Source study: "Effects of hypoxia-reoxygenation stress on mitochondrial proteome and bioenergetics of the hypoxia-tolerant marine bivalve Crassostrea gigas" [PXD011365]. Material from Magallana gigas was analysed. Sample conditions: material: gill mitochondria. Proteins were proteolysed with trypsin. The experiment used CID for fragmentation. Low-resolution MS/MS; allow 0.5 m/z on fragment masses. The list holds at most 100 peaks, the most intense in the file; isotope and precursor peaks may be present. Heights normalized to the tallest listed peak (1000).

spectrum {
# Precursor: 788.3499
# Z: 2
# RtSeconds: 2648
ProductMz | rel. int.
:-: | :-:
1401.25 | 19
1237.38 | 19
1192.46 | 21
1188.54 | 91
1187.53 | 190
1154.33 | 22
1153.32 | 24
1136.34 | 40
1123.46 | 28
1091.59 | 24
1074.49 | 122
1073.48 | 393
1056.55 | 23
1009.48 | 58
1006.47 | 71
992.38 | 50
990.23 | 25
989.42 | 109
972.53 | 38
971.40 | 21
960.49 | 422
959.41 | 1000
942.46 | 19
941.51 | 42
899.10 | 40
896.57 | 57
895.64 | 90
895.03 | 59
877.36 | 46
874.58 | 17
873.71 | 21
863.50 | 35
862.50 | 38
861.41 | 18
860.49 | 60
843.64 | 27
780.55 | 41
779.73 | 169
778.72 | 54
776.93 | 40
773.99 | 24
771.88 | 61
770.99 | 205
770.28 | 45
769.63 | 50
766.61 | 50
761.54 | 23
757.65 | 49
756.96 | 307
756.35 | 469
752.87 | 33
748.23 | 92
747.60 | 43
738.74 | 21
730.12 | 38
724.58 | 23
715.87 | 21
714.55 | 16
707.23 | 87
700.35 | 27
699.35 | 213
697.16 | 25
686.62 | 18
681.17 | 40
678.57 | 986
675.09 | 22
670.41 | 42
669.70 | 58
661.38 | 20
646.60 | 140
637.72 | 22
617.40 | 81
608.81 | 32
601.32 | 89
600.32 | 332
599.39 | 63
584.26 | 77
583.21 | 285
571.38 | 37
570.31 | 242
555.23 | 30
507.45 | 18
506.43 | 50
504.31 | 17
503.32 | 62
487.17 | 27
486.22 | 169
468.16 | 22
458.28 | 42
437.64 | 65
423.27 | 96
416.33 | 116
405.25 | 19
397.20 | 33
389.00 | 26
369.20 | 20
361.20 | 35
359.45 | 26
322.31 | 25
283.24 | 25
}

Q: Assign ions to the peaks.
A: 322.31 -> y2 | 361.20 -> a4 | 405.25 -> y3-H2O | 423.27 -> y3 | 486.22 -> b5-NH3 | 487.17 -> b5-NH3 isotope | 503.32 -> b5 | 504.31 -> b5 isotope | 570.31 -> y4 | 571.38 -> y4 isotope | 599.39 -> b6-H2O | 600.32 -> b6-NH3 | 601.32 -> b6-NH3 isotope | 617.40 -> b6 | 678.57 -> y11^2+ | 699.35 -> y5 | 700.35 -> y5 isotope | 707.23 -> y12^2+ | 860.49 -> b8-NH3 | 861.41 -> b8-NH3 isotope | 862.50 -> y6 | 877.36 -> b8 | 941.51 -> y7-H2O | 959.41 -> y7 | 960.49 -> y7 isotope | 989.42 -> b9-NH3 | 990.23 -> b9-NH3 isotope | 1006.47 -> b9 | 1056.55 -> y8-NH3 | 1073.48 -> y8 | 1074.49 -> y8 isotope | 1187.53 -> y9 | 1188.54 -> y9 isotope

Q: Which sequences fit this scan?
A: YGPANNPYEFTM(ox)R - almost certain, 99%

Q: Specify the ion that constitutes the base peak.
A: m/z 959.41, ion y7, the last 7 residues (PYEFTMR), charge 1+.

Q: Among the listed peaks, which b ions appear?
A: b5, b6, b8 and b9.

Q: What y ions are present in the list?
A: y2, y3, y4, y5, y6, y7, y8, y9, y11 and y12.